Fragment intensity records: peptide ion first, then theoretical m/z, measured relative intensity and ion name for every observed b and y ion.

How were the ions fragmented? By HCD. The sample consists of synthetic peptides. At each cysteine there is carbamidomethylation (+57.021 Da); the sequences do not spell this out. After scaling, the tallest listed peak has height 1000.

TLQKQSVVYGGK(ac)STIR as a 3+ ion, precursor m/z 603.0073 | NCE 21
pk 175.12 60 y1
pk 215.14 90 b2
pk 288.20 20 y2
pk 323.70 20 y5++
pk 343.20 50 b3
pk 343.70 10 b6++
pk 352.21 70 y6++
pk 380.72 210 y7++
pk 389.25 50 y3
pk 393.23 190 b7++
pk 442.76 360 b8++
pk 462.25 970 y8++
pk 476.28 170 y4
pk 511.79 190 y9++
pk 524.30 210 b9++
pk 552.81 100 b10++
pk 581.32 10 b11++
pk 599.35 20 b5
pk 646.39 70 y5
pk 666.37 90 b12++
pk 686.38 50 b6
pk 703.41 330 y6
pk 709.89 40 b13++
pk 732.91 60 y13++
pk 760.43 1000 y7
pk 785.45 480 b7
pk 796.94 320 y14++
pk 816.95 10 b15++
pk 884.52 640 b8
pk 923.49 790 y8
pk 1022.56 170 y9
pk 1047.58 110 b9

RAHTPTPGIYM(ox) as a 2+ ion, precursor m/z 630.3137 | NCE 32
pk 166.05 1000 y1
pk 329.12 950 y2
pk 332.68 50 b6++
pk 365.20 100 b3
pk 409.72 480 b8++
pk 466.25 370 b4
pk 547.79 60 b10++
pk 596.27 560 y5
pk 664.35 490 b6
pk 794.38 60 y7
pk 818.43 310 b8
pk 931.51 790 b9
pk 1094.57 260 b10

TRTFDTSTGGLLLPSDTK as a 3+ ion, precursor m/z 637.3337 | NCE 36
pk 147.11 30 y1
pk 248.16 200 y2
pk 258.16 20 b2
pk 274.14 40 y5++
pk 359.20 10 b3
pk 361.68 30 b6++
pk 363.19 70 y3
pk 450.22 80 y4
pk 506.27 20 b4
pk 512.74 10 b10++
pk 547.27 1000 y5
pk 621.30 220 b5
pk 660.36 350 y6
pk 722.35 80 b6
pk 773.44 180 y7
pk 809.38 60 b7
pk 882.44 30 b17++
pk 886.52 20 y8
pk 910.43 30 b8
pk 943.55 30 y9
pk 967.45 30 b9
pk 1000.57 50 y10
pk 1024.47 380 b10
pk 1137.55 190 b11
pk 1250.64 50 b12